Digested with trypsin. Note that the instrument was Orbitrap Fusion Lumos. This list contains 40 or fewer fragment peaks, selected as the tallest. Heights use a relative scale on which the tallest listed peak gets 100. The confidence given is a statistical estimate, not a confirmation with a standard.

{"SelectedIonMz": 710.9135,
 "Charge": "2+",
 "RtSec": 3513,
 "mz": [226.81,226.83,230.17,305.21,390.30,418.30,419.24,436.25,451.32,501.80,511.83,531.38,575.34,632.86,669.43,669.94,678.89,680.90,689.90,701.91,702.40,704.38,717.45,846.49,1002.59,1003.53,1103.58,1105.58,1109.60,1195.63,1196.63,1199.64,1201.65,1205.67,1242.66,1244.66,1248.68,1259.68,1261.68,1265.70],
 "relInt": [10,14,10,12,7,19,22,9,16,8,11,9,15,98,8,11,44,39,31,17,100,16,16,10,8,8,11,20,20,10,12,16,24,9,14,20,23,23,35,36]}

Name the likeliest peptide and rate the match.
[TMTpro]-LLGEERPFR (very high)

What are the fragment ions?
mz,ion
305.21,tag ion
390.30,a1
418.30,b1
419.24,y3
501.80,b6++
531.38,b2
575.34,y4
701.91,parent-H2O++
702.40,parent-NH3++
704.38,y5
717.45,b4
846.49,b5
1002.59,b6
1003.53,y8